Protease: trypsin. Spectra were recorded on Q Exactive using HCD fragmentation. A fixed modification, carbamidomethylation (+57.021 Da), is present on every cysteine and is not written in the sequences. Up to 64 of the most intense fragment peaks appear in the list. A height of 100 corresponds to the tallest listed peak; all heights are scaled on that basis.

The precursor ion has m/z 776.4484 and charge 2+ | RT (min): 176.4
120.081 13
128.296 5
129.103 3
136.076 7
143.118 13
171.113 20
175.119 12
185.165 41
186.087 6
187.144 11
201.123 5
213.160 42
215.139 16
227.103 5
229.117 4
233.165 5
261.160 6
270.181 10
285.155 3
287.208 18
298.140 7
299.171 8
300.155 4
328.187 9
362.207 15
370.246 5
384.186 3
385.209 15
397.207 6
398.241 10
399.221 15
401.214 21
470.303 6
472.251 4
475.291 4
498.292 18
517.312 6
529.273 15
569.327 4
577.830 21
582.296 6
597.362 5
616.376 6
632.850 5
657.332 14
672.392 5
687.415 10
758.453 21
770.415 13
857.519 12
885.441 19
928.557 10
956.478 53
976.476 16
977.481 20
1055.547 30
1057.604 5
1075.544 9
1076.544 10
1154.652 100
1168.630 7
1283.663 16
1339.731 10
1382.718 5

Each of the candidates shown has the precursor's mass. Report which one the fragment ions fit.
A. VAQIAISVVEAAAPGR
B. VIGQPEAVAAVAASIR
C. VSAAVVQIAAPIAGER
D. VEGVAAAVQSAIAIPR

Answer: B

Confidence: very strong
Labelled peaks: 1154.65 is y12; 213.16 is b2; 185.17 is a2; 758.45 is y8; 577.83 is y12++; 857.52 is y9; 175.12 is y1; 398.24 is b4; 687.42 is y7; 1339.73 is y14; 270.18 is b3; 928.56 is y10; 299.17 is internal IGQ; 298.14 is internal PEA; 517.31 is y5; 616.38 is y6; 397.21 is internal PEAV; 1057.60 is y11; 370.25 is a4; 632.85 is y13-H2O++; 300.16 is internal EAV
Likely co-fragmented peptide: TLFLVGSCPSEVIK/2 at m/z 775.42, with 215.14 is b2; 362.21 is b3; 475.29 is b4; 672.39 is y6; 976.48 is y9; 1075.54 is y10